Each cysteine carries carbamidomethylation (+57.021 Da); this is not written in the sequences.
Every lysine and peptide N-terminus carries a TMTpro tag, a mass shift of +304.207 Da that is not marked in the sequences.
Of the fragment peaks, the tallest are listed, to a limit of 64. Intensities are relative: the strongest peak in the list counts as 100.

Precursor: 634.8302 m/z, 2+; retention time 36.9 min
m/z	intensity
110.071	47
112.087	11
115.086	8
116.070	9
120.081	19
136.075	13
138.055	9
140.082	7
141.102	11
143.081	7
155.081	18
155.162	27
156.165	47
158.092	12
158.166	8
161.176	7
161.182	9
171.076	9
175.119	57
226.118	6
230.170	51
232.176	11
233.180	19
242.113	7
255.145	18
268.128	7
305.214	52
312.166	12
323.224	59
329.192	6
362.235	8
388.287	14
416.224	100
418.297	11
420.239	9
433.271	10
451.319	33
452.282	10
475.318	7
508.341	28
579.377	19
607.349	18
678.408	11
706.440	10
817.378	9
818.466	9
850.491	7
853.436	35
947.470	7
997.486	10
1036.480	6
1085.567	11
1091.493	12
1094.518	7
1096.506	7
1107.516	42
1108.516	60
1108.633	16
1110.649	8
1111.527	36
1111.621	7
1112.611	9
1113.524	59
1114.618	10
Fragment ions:
112.09,Imm-R-NH3
120.08,Imm-F
158.09,y1-NH3
175.12,y1
242.11,int SGP
255.15,y2-NH3
305.21,whole tag
312.17,y3-NH3
329.19,y3
416.22,y4
452.28,b1
817.38,y8
853.44,b5
997.49,b7
Leading candidate: FTANDSGPR
Est. probability: 0.98
PTMs: only the fixed ones | Molecular formula: C48[13C]7H86N14[15N]2O18 | Precursor error: -1.8 ppm | Neutral mass: 1267.646 Da | Specificity: one end was not made by the enzyme

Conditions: The sample analysed here came from Homo sapiens. Proteolytic enzyme: trypsin. Spectra were acquired by HCD fragmentation; the instrument was Orbitrap Exploris 480.